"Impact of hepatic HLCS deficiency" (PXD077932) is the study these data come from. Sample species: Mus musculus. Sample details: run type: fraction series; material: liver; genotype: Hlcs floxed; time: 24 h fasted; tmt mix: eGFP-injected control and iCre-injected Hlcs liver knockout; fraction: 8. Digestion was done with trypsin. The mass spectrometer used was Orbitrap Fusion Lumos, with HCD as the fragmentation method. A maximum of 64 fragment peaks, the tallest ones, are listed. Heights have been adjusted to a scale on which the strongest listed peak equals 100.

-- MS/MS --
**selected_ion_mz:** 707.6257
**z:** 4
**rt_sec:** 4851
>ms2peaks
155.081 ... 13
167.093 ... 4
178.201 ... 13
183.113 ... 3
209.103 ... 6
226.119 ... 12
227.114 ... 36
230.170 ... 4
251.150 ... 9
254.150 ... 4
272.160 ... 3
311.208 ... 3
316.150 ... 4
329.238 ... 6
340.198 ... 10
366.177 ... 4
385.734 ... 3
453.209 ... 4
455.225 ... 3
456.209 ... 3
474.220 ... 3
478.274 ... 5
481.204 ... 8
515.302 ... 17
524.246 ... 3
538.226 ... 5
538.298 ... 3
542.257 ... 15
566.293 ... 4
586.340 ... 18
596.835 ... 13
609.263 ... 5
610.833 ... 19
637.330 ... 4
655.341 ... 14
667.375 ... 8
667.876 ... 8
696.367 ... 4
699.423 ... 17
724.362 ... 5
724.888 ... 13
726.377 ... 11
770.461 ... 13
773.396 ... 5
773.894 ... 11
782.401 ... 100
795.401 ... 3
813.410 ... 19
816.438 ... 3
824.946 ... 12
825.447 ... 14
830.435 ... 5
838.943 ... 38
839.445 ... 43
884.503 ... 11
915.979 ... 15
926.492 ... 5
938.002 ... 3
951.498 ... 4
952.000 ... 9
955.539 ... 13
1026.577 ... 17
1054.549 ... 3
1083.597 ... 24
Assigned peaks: y2 (227.114) | y3 (340.198) | y4 (455.225) | y5 (542.257) | y6 (655.341) | y7 (726.377) | y8 (813.410) | y9 (926.492) | y11 (1054.549) | b1 (329.238) | b3 (515.302) | b4 (586.340) | b5 (699.423) | b6 (770.461) | b7 (884.503) | b8 (955.539) | b9 (1026.577) | b10 (1083.597) | b11++ (610.833) | b12++ (667.375) | b13++ (724.888) | b14++ (782.401) | b15++ (838.943) | b17++ (915.979) | b18++ (951.498) | y2-H2O (209.103) | y5-H2O (524.246) | y6-H2O (637.330) | y8-H2O (795.401) | b14-H2O++ (773.396) | b14-NH3++ (773.894) | b15-NH3++ (830.435) | internal PG (155.081) | internal PGA (226.119) | internal HL (251.150) | internal ALS-H2O (254.150) | internal ALS (272.160) | internal LSD (316.150) | internal HLD (366.177) | internal SDLH (453.209) | internal HLDD (481.204) | intact tag (230.170) | b12++ 13C (667.876) | b15++ 13C (839.445)
Ranking:
1. [+229.1629]-VADALANAAGHLDDLPGALSALSDLHA (almost certain)
Mods: a TMT 6/10/11-plex tag on the N-terminus; Molecular formula: C120[13C]4H200N33[15N]O41; Monoisotopic mass: 2826.4715 Da; Mass error: +0.8 ppm; Backbone bonds with an ion: 24 of 26; Observed mass: 2826.474 Da; Specificity: one end was not made by the enzyme; Residues the ladder does not order: A2-D3, H26-A27